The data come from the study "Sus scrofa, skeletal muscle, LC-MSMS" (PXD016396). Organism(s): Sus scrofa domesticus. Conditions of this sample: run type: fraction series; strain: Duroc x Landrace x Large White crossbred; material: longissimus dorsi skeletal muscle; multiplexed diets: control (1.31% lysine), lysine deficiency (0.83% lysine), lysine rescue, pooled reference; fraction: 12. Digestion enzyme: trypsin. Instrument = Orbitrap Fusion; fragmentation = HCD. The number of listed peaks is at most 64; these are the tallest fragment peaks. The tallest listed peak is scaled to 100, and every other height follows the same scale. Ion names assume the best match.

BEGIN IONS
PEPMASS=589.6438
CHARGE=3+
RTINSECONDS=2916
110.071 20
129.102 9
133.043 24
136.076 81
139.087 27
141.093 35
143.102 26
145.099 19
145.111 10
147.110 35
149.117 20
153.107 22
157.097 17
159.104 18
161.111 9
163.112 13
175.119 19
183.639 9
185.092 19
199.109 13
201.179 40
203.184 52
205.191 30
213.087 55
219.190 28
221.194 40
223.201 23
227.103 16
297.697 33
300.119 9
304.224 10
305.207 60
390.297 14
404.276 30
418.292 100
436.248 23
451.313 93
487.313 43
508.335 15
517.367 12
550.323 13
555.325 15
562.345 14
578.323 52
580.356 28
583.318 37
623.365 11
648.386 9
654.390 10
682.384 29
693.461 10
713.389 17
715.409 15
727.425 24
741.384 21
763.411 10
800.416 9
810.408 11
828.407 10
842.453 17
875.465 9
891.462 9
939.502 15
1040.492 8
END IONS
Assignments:
  133.043 imm. C(cam)
  136.076 imm. Y
  300.119 int(SPD)
  390.297 a1
  418.292 b1
  451.313 y1
  550.323 a2
  562.345 y2-H2O
  578.323 b2
  580.356 y2
  713.389 a3
  727.425 y3
  741.384 b3
  800.416 a4
  810.408 b4-H2O
  828.407 b4
  842.453 y4
  939.502 y5
  1040.492 b6
Sequences that fit:
1) (+304.21)-IC(+57.02)YSPDFEK(+304.21) (50%)
2) (+304.21)-LC(+57.02)YSPDFEK(+304.21) (50%)
Neutral mass: 1765.910 Da